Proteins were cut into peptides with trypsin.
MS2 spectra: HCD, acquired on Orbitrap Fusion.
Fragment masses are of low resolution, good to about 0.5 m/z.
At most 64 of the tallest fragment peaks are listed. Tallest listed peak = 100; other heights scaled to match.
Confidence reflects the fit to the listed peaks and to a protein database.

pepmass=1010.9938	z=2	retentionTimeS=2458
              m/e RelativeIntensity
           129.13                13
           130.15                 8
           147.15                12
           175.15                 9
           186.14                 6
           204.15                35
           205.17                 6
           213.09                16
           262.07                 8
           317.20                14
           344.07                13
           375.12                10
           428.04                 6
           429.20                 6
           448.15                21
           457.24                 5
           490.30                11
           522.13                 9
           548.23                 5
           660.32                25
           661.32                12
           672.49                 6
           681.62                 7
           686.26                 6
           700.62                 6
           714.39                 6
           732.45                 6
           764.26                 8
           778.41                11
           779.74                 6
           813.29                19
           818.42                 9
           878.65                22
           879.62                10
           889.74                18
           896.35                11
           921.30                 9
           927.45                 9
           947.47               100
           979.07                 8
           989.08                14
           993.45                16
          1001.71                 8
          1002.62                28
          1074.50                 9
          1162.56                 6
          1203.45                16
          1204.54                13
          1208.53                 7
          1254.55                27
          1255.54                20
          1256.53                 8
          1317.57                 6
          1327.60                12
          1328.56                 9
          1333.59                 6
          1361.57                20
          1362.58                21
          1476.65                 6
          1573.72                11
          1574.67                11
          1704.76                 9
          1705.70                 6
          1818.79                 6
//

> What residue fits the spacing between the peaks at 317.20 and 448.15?
Observed difference: 130.95. Matching residue: methionine (M). Residue mass: 131.04.

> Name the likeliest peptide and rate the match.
{"TENNRVVNFEGTPDMIGK": 0.99}

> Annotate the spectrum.
147.15 (y1), 204.15 (y2), 317.20 (y3), 448.15 (y4), 660.32 (y6), 818.42 (y8), 947.47 (y9), 548.23 (y10^2), 1208.53 (y11), 714.39 (b6), 813.29 (b7), 927.45 (b8), 1074.50 (b9), 1203.45 (b10), 1361.57 (b12), 1573.72 (b14), 1704.76 (b15), 129.13 (y1-H2O), 186.14 (y2-H2O), 213.09 (b2-H2O), 686.26 (a6), 1333.59 (a12), 661.32 (y6 iso1), 1204.54 (b10 iso1), 1362.58 (b12 iso1), 1574.67 (b14 iso1), 1705.70 (b15 iso1)

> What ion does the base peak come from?
The ion y9 gives the peak at m/z 947.47; it corresponds to the last 9 residues (EGTPDMIGK), charge 1+.

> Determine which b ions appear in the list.
b6, b7, b8, b9, b10, b12, b14 and b15.